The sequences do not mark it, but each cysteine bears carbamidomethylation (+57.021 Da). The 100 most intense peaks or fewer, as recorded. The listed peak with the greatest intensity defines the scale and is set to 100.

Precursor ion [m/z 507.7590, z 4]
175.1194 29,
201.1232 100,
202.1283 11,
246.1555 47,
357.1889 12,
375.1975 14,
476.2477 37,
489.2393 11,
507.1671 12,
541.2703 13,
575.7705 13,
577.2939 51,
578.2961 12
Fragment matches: y1 +R (175.1194), y2 +A (246.1555), y11(2+) (575.7705)
First choice: AFQALFSLEFGGDNLTAAR
Match probability: 60%
Also possible: anything else (confidence 40%)
Neutral mass: 2027.007 Da

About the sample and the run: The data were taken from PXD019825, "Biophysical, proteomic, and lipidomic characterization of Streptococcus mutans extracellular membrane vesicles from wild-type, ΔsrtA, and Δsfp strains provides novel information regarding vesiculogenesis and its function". Sample source (organism): Streptococcus mutans serotype C. Sample details: material: cytoplasmic membrane; medium: Terleckyj defined medium; genotype: sfp deletion. Proteins were cut into peptides with trypsin. Run on Q Exactive HF.